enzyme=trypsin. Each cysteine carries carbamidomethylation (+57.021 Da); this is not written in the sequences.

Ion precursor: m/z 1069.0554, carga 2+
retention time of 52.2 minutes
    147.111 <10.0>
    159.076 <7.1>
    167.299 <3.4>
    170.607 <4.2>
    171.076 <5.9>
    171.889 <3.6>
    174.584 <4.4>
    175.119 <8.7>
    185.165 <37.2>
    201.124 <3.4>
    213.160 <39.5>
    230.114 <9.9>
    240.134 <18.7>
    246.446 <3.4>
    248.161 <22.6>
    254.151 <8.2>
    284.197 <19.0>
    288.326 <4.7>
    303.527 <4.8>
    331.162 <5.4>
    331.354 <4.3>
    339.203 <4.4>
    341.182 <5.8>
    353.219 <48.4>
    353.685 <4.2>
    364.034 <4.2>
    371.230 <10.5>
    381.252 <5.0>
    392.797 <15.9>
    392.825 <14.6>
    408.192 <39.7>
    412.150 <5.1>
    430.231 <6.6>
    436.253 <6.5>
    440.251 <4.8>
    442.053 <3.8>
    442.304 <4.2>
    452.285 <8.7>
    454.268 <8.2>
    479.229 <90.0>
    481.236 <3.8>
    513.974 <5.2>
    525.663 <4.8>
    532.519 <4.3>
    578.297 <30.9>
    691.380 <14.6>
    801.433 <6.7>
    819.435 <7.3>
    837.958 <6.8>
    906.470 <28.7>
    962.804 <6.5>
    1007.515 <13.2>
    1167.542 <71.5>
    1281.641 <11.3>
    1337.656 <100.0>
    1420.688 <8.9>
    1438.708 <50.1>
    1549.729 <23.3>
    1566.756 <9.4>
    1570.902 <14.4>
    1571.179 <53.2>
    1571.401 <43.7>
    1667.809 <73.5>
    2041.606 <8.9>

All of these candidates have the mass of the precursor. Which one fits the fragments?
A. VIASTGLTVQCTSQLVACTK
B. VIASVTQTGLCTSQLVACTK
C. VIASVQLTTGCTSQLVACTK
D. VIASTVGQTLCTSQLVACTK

Answer: B
The number of matched b and y ions is 13 for A, 17 for B, 14 for C and 14 for D.

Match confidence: 99%
Fragment matches:
1337.66  y12
479.23  y4
1667.81  y15
1167.54  y10
1438.71  y13
353.22  b4-H2O
408.19  y3
213.16  b2
185.17  a2
578.30  y5
906.47  y8
1549.73  y14-NH3
248.16  y2
284.20  b3
691.38  y6
1007.52  y9
371.23  b4
147.11  y1
230.11  int(TQ)
1566.76  y14
1420.69  y13-H2O
452.29  b5-H2O
819.44  y7
159.08  int(AS)
801.43  y7-H2O
430.23  int(VTQT)
331.16  int(TQT)
201.12  int(VT)